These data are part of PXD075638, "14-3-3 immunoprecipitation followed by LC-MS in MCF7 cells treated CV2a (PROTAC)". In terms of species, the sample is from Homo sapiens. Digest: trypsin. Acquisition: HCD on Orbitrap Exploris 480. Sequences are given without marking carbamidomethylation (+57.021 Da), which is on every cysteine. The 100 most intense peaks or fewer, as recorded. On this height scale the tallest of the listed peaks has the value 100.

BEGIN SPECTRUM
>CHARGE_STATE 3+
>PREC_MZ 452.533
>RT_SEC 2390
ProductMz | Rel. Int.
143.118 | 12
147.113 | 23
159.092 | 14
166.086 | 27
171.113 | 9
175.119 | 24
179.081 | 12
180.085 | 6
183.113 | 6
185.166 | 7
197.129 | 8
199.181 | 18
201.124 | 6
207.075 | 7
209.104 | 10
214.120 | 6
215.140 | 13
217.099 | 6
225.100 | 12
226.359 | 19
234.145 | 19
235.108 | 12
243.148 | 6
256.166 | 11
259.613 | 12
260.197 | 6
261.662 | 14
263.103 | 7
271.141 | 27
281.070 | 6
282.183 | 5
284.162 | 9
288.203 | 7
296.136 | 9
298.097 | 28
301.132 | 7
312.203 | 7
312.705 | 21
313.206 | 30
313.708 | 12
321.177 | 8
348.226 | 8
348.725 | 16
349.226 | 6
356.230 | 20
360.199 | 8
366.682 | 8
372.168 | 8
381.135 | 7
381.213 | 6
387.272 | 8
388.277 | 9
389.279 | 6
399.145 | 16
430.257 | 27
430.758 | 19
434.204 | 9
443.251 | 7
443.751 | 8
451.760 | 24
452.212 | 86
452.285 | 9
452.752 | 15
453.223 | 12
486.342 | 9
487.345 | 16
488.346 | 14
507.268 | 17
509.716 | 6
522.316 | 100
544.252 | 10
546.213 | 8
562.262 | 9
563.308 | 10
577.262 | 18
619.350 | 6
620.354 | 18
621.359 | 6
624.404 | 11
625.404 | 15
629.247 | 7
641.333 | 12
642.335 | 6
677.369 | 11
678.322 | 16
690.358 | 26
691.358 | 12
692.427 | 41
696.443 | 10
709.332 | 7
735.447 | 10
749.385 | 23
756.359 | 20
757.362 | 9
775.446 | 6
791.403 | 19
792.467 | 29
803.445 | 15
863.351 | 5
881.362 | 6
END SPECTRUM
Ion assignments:
166.086  y1
562.262  y5
709.332  y6
298.097  b2
399.145  b3
546.213  b4
881.362  b7
509.716  b8++
544.252  y5-H2O
381.135  b3-H2O
629.247  b5-H2O
863.351  b7-H2O
Candidate: CHTFTFSHATF
Probability correct: 90%
PTMs: only the fixed ones | Monoisotopic mass: 1354.5765 Da | Explained intensity: 10% | Bonds covered: 8 of 10 | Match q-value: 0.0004 | Species: Homo sapiens | Peptide ends: one end was not made by the enzyme | Order not shown by the fragments: C1-H2, A9-T10